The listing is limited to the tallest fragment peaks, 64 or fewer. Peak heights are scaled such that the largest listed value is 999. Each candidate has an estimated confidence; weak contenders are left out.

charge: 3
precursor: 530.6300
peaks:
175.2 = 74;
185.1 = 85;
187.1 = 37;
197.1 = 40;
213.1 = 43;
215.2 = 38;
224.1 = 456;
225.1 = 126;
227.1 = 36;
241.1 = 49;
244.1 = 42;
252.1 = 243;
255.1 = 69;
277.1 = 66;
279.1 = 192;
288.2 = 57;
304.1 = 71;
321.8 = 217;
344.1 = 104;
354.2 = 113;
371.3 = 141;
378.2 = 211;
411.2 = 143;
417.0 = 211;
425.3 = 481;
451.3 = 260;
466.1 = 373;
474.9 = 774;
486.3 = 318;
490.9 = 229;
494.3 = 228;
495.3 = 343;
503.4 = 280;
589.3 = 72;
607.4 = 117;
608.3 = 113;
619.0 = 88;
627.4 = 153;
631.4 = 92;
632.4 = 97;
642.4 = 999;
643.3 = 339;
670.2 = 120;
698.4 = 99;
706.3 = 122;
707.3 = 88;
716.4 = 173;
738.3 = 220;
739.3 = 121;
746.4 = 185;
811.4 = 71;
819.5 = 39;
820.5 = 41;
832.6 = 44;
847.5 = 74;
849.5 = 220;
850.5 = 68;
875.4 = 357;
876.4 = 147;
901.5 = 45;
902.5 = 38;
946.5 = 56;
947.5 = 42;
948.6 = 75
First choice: VSHANLQVVPVPSSR, probability 95%
Modifications: none
Formula: C69H116N22O21
Precursor mass error: -0.2 ppm
Intensity explained: 39%
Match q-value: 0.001
Measured neutral mass: 1588.868 Da
Explained peaks: y1+ 175.2, b2+ 187.1, y4++ 224.1, y2-H2O+ 244.1, b5++ 255.1, y6++ 321.8, y7++ 371.3, b8++ 425.3, b9++ 474.9, y6+ 642.4, y6+ isotope 643.3, y14++ 746.4, b8+ 849.5, b8+ isotope 850.5, b9+ 948.6

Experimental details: Source organism: Arabidopsis thaliana. The digest was prepared with trypsin. MS instrument: LTQ Orbitrap Velos. Low-resolution MS/MS; allow 0.5 m/z on fragment masses.